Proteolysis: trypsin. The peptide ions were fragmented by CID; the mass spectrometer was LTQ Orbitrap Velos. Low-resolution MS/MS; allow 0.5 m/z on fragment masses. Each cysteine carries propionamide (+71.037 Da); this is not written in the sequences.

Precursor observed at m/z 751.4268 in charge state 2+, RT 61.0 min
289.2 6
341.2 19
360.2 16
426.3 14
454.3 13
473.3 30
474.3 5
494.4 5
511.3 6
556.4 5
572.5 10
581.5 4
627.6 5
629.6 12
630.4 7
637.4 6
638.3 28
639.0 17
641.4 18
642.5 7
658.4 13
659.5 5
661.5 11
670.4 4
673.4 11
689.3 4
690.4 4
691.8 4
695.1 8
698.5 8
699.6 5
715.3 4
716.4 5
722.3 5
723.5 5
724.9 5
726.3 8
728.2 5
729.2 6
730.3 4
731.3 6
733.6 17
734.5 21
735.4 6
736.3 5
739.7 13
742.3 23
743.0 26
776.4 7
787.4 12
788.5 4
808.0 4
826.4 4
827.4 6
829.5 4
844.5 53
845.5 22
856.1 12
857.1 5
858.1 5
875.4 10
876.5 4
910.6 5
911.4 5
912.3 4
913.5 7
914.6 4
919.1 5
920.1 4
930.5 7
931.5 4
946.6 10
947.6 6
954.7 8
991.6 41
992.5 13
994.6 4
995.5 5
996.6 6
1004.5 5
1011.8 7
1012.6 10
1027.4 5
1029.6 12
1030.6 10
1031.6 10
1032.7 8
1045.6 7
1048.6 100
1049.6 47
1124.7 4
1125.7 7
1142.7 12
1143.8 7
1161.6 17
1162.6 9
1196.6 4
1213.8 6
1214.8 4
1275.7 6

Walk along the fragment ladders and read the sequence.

A precursor at m/z 751.4268 with charge 2+ means a neutral mass of 1500.839 Da.

y ladder (C-terminus first), start = water + proton (19.018):
y2 289.2: +270.2 = a gap that may be N + R (this step gives no order)
y3 360.2: +71.0 = A
y4 473.3: +113.1 = L/I
y6 673.4: +200.1 = a gap that may be A + E, or L/I + S, or T + V (this step gives no order)
y7 787.4: +114.0 = N
y8 844.5: +57.1 = G
y9 991.6: +147.1 = F
y10 1048.6: +57.0 = G
y11 1161.6: +113.0 = L/I
y12 1275.7: +114.1 = N
The last y ion falls 226.1 short of MH+, which corresponds to a gap that may be E + P, or L/I + L/I (this step gives no order)

The b-ion series, read from the N-terminus, with a start of 1.007 (one proton):
b(n) 341.2: +340.2 = residues left unassigned
b(n) 454.3: +113.1 = L/I
b(n) 511.3: +57.0 = G
b(n) 658.4: +147.1 = F
b(n) 829.5: +171.1 = a gap that may be G + N (this step gives no order)
b(n) 930.5: +101.0 = T
b(n) 1029.6: +99.1 = V
b(n) 1142.7: +113.1 = L/I
b(n) 1213.8: +71.1 = A
Last b ion to whole peptide (MH+, less water): 270.0 = a gap that may be N + R (this step gives no order)

That gives <226.1>NLGFGNTVLA<270.2>; these steps do not settle the rest. L = Leu or Ile.

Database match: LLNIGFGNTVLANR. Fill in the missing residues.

LL weighs 226.168, for the gap of 226.1.
NR weighs 270.144, for the gap of 270.2.
The whole peptide comes to 1500.841 Da, against 1500.839 measured.

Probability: 0.99
Peak identities:
  1048.6 y10
  844.5 y8
  1049.6 y10 iso1
  991.6 y9
  473.3 y4
  638.3 y12++
  742.3 precursor-H2O++
  845.5 y8 iso1
  341.2 b3
  641.4 b6-NH3
  1161.6 y11
  360.2 y3
  426.3 a4
  454.3 b4
  658.4 b6
  992.5 y9 iso1
  1029.6 b10
  787.4 y7
  1142.7 b11
  673.4 y6
  1012.6 b10-NH3
  572.5 y5 or y11-H2O++
  1162.6 y11 iso1
  1125.7 b11-NH3
  1143.8 b11 iso1
  930.5 b9
  642.5 b6-NH3 iso1
  913.5 b9-NH3
  289.2 y2
  1275.7 y12
  1213.8 b12
  511.3 b5
  827.4 y8-NH3
  659.5 b6 iso1
  494.4 b5-NH3
  474.3 y4 iso1
  1124.7 b11-H2O
  931.5 b9 iso1
  914.6 b9-NH3 iso1
  829.5 b8
  826.4 y8-H2O
  1214.8 b12 iso1
  1196.6 b12-NH3
  788.5 y7 iso1